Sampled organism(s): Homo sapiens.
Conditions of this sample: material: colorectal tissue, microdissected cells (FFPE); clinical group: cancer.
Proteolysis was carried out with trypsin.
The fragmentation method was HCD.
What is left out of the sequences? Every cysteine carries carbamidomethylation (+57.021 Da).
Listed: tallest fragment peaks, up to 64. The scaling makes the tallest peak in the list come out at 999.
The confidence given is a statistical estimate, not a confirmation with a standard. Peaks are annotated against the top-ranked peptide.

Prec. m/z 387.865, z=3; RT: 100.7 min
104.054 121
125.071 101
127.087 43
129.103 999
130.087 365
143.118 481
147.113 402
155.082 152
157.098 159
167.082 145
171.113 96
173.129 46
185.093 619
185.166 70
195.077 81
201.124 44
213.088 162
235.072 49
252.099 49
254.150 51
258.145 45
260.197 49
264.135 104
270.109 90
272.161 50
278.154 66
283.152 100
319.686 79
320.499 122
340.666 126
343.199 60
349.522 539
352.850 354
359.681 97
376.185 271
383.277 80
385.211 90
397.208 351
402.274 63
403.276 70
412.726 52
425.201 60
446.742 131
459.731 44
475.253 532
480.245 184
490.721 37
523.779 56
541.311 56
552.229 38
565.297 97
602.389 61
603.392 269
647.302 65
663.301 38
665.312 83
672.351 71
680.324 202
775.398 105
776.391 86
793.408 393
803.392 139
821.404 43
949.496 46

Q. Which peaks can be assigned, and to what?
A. 147.11 is y1, 278.15 is y2, 565.30 is y4, 283.15 is y4++, 680.32 is y5, 340.67 is y5++, 793.41 is y6, 397.21 is y6++, 446.74 is y7++, 949.50 is y8, 475.25 is y8++, 523.78 is y9++, 349.52 is y9+++, 213.09 is b2, 270.11 is b3, 129.10 is y1-H2O, 130.09 is y1-NH3, 663.30 is y5-NH3, 775.40 is y6-H2O, 195.08 is b2-H2O, 252.10 is b3-H2O, 185.09 is a2, 127.09 is internal-PG-CO, 155.08 is internal-PG, 157.10 is internal-GV, 254.15 is internal-PGV, 385.21 is internal-GVLD, 104.05 is imm(M)

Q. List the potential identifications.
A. DPGVLDRMMK (confidence 99%)